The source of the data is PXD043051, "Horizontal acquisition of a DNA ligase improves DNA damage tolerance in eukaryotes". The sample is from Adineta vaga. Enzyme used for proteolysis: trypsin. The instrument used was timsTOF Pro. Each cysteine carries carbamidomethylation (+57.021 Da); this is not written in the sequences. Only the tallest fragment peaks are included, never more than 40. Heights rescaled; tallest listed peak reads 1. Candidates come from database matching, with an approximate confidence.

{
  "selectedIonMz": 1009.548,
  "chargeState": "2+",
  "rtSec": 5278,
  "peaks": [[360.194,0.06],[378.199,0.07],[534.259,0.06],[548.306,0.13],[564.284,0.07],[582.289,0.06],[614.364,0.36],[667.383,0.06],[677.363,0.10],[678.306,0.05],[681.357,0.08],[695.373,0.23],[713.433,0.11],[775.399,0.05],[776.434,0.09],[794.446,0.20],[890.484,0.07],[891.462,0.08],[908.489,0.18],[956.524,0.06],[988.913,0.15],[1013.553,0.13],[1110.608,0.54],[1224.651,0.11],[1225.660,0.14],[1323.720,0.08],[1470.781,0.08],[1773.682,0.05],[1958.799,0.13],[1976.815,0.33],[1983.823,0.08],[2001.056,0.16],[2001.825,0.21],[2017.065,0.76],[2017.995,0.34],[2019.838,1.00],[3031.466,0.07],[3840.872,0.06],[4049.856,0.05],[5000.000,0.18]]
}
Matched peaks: [(614.364, "y6"), (713.433, "y7 +V"), (1013.553, "y10 +GGW"), (1110.608, "y11 +P"), (1224.651, "y12 +N"), (1323.720, "y13 +V"), (1470.781, "y14 +F"), (378.199, "b3 +LTY"), (548.306, "b5 +VA"), (695.373, "b6 +F"), (794.446, "b7 +V"), (908.489, "b8 +N"), (360.194, "b3-H2O"), (677.363, "b6-H2O"), (776.434, "b7-H2O"), (890.484, "b8-H2O"), (891.462, "b8-NH3"), (667.383, "a6"), (1225.660, "y12 M+1")]
Top hit: LTYVAFVNPGGWVPSAALR, 0.99
Molecular formula: C96H144N24O24
Matched intensity: 41%
Bond coverage: 8 of 18
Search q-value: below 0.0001
Stretches of unproven order: L1-Y3, V4-A5, G10-W12, P14-R19